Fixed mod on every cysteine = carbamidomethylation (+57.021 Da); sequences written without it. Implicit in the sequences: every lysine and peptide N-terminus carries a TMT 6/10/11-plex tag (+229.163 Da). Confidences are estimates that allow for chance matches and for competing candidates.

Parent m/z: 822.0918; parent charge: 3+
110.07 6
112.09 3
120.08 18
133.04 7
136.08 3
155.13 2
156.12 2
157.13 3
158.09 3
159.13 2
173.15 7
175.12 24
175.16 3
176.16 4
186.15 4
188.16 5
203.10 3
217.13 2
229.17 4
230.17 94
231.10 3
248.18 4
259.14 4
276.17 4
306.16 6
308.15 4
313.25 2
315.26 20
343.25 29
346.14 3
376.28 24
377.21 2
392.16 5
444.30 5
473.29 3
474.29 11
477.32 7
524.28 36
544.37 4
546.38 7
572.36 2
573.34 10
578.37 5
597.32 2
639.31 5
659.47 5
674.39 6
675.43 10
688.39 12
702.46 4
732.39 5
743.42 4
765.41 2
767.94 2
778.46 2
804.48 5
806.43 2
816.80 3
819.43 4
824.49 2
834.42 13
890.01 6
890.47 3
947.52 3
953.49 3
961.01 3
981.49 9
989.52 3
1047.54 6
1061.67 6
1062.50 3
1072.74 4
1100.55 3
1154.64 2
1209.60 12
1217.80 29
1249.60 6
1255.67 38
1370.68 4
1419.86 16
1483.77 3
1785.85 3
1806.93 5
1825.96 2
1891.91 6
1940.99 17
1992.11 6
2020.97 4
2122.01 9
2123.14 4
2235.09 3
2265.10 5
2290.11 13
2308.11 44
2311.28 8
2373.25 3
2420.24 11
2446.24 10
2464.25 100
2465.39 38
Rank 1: LTETCFLDCVKDFTTR (confidence 99%)
Modified residues: only the fixed ones
Molecular formula: C102[13C]8H176N24[15N]2O33S2
Calculated monoisotopic mass: 2463.2544 Da
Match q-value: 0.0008
Species: Homo sapiens
Stretches of unproven order: L7-D8, C9-K11
Fragment matches:
| m/z | ion |
|---|---|
| 112.09 | imm(R-NH3) |
| 120.08 | imm(F) |
| 133.04 | imm(C(cam)) |
| 158.09 | y1-NH3 |
| 175.12 | y1 |
| 230.17 | cleaved tag |
| 259.14 | y2-NH3 |
| 276.17 | y2 |
| 315.26 | a1 |
| 343.25 | b1 |
| 377.21 | y3 |
| 444.30 | b2 |
| 524.28 | y4 |
| 572.36 | internal VKD |
| 573.34 | b3 |
| 639.31 | y5 |
| 674.39 | b4 |
| 732.39 | internal DCVK |
| 806.43 | a5 |
| 834.42 | b5 |
| 953.49 | a6 |
| 981.49 | b6 |
| 1209.60 | b8 |
| 1255.67 | y8 |
| 1483.77 | y10 |
| 1825.96 | b11 |
| 1891.91 | y13 |
| 1940.99 | b12 |
| 2020.97 | y14 |
| 2122.01 | y15 |
| 2464.25 | precursor |

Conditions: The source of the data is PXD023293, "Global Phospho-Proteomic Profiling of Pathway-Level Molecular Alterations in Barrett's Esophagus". organism=Homo sapiens. Conditions of this sample: material: esophageal biopsy; multiplexed: Barrett's esophagus, paired adjacent normal and non-Barrett's control biopsies. enzyme=trypsin. Acquired on Q Exactive HF-X. Where isotope peaks gave a fragment's charge, it was converted to its singly charged m/z.